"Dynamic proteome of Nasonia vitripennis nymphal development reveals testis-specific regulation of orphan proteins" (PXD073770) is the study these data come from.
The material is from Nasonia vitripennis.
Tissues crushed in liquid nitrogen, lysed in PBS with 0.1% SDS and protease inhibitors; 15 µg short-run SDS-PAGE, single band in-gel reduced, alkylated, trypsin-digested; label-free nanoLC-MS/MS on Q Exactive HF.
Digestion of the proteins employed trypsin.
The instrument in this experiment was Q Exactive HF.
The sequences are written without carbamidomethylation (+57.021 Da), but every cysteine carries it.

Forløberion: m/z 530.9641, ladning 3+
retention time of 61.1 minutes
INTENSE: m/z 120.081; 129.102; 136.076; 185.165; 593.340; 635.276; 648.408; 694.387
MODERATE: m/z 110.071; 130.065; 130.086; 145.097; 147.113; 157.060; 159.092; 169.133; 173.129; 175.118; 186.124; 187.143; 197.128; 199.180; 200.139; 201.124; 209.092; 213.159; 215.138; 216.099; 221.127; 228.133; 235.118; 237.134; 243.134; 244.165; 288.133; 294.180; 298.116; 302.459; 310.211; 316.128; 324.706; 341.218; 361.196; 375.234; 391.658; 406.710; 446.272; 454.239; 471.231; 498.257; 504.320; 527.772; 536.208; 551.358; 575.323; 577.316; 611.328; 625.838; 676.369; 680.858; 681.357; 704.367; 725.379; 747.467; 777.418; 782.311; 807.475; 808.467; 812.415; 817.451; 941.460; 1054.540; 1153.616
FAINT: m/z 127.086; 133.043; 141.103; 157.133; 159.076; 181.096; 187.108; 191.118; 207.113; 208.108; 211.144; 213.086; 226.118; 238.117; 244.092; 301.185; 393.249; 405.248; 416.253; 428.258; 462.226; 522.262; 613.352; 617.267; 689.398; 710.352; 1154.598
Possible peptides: {"LVQPVLESNLHWR": "99%"}
Formula: C73H115N21O19
Error: +1.7 ppm
Intensity explained: 30%
Protein match: Proteasome activator complex subunit 4 (A0A7M7J081)
Species: Nasonia vitripennis
Precursor neutral mass: 1589.870 Da
Residues whose order the peaks leave open: L1-V2, N9-L10
Fragment matches:
imm(H): 110.071
imm(W): 159.092
y1: 175.118
a2: 185.165
b2: 213.159
internal-PVL: 310.211
b3: 341.218
y2: 361.196
y6²⁺: 406.710
y7-H2O²⁺: 462.226
y7²⁺: 471.231
y3: 498.257
y8²⁺: 527.772
y9²⁺: 577.316
y10²⁺: 625.838
y11-H2O²⁺: 680.858
y11-NH3²⁺: 681.357
y5: 725.379
y6: 812.415
y7: 941.460
y8: 1054.540
y9: 1153.616
Looks chimeric with: HPDADVM[Oxidation]ITFASLR [z=3] - b2 235.118, y3 375.234, y4 446.272, b5 536.208, y5 593.340, b6 635.276, y6 694.387, b7 782.311, y7 807.475